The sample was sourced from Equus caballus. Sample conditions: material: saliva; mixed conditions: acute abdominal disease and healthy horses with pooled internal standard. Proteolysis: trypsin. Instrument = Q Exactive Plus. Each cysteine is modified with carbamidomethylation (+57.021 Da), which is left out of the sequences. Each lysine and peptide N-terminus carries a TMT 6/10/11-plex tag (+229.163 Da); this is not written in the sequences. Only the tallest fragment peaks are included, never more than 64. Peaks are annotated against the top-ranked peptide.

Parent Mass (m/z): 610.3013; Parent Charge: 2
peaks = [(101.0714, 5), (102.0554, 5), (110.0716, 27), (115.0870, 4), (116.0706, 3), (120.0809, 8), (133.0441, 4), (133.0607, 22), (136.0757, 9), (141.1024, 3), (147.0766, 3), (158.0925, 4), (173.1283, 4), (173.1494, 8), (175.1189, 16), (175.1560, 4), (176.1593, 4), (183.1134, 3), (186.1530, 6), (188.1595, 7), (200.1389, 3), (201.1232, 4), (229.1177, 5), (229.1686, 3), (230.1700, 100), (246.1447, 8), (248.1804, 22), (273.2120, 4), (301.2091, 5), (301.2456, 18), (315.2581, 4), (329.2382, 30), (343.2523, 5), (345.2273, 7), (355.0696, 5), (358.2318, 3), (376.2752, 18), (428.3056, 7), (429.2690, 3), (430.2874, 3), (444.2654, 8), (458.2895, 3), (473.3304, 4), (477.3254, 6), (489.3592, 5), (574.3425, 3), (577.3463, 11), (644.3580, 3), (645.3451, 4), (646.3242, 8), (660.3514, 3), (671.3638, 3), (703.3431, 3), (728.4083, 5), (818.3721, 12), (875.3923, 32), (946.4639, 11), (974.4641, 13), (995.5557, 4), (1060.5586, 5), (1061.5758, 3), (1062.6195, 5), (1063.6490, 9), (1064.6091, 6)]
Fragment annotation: 133.06 (y1 +N); 246.14 (y2 +I); 329.24 (b1 +V); 444.27 (b2 +D); 646.32 (b4 +SD); 703.34 (b5 +G); 818.37 (b6 +D); 875.39 (b7 +G); 974.46 (b8 +V); 229.12 (y2-17); 301.25 (a1); 946.46 (a8); 230.17 (whole tag)
Top candidate: VDSDGDGVIN
Reliability: 0.90
Modified residues: only the fixed ones | Molecular formula: C47[13C]4H83N12[15N]O21 | Precursor mass error: -4.1 ppm | Protein match: Calmodulin like 5 (CALML5, A0A9L0RU14) | Position in protein: 109-118 | Species: Equus caballus | Neutral mass: 1218.588 Da | Termini: one end was not made by the enzyme | Order not shown by the fragments: S3-D4